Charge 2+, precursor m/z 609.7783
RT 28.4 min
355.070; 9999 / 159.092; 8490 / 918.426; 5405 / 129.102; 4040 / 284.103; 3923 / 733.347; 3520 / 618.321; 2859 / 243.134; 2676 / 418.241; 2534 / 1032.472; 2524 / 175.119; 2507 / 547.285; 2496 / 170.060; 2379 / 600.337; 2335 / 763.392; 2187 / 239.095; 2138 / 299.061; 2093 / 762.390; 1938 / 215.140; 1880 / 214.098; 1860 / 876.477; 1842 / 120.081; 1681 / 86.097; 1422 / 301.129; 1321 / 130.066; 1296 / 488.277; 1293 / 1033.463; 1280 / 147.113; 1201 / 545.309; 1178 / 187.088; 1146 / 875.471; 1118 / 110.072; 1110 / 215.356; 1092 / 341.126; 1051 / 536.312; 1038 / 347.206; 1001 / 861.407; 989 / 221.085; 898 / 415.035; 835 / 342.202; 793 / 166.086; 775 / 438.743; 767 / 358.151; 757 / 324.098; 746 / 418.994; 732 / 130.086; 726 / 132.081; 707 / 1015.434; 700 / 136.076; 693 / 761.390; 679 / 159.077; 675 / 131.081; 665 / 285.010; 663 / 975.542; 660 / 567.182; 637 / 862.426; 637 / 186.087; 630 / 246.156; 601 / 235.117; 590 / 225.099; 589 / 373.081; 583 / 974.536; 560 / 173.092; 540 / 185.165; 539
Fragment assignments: 175.119 = y1; 246.156 = y2; 347.206 = y3; 418.241 = y4; 547.285 = y5; 618.321 = y6; 733.347 = y7; 861.407 = y8; 918.426 = y9; 1032.472 = y10; 301.129 = b2; 358.151 = b3; 284.103 = b2-NH3; 341.126 = b3-NH3; 159.092 = Imm-W
Candidate: WNGQDAEATAR [99%]
Modified residues: none; Elemental formula: C50H75N17O19; Error: -0.4 ppm; Cleavages seen: 10 of 10; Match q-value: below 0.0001; Source protein: protochlorophyllide reductase (POR, D8LBZ8); Organism: Ectocarpus siliculosus

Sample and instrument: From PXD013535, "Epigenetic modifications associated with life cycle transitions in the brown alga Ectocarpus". The sample derives from Ectocarpus siliculosus. The sample: strain: Ec32; material: histones from isolated nuclei; extract: acid-extracted histones, SDS-PAGE gel band, protease digest. enzyme=trypsin. For these measurements the instrument was Q Exactive HF-X and fragmentation was done by HCD.